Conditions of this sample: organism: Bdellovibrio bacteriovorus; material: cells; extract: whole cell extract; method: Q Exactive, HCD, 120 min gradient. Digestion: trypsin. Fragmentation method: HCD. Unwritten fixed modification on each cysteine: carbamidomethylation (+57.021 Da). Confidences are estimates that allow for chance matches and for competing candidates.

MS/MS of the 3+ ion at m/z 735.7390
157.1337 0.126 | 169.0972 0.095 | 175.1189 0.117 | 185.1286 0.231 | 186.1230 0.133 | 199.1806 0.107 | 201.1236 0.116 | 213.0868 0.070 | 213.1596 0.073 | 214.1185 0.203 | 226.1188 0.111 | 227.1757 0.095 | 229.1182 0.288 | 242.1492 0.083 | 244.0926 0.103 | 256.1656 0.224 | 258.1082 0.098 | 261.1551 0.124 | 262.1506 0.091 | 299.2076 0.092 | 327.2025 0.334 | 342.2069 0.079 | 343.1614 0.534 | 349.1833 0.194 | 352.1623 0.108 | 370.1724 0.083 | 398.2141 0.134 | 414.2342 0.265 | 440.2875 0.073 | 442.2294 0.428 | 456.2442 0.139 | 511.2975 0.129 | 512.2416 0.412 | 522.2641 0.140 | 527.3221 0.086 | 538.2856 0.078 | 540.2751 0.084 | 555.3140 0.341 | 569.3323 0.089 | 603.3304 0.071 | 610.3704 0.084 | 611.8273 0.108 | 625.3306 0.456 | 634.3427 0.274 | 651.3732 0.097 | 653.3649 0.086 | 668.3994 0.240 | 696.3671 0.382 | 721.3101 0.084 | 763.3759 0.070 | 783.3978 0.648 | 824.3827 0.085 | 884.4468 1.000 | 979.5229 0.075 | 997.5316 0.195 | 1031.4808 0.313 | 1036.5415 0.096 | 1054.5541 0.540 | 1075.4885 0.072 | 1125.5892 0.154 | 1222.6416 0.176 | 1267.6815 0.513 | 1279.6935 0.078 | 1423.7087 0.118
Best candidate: IAAALQEAGLPDGLFQVLHGGK (90%)
Modifications: none
Molecular formula: C100H161N27O29
Bonds covered: 9 of 21
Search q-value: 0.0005
Protein's organism: Bdellovibrio bacteriovorus
Neutral mass: 2204.195 Da
Residues whose order the peaks leave open: I1-A2, Q6-L10, P11-Q16, G20-K22
Ions assigned: 157.1337 (a2+), 185.1286 (b2+), 186.1230 (y2-H2O+), 214.1185 (int AAA), 242.1492 (int AGL), 256.1656 (b3+), 258.1082 (int EAG), 261.1551 (y3+), 299.2076 (a4+), 327.2025 (b4+), 398.2141 (y4+), 440.2875 (b5+), 511.2975 (y5+), 610.3704 (y6+), 625.3306 (y12-H2O++), 634.3427 (y12++), 1267.6815 (y12+)
Looks chimeric with: VENVIIIGSGPAGLTSAIYSSR (3+), giving 175.1189 (y1+), 229.1182 (b2+), 262.1506 (y2+), 343.1614 (b3+), 349.1833 (y3+), 442.2294 (b4+), 555.3140 (b5+), 668.3994 (b6+), 696.3671 (y6+), 783.3978 (y7+), 884.4468 (y8+), 997.5316 (y9+), 1054.5541 (y10+), 1125.5892 (y11+), 1222.6416 (y12+), 1423.7087 (y15+)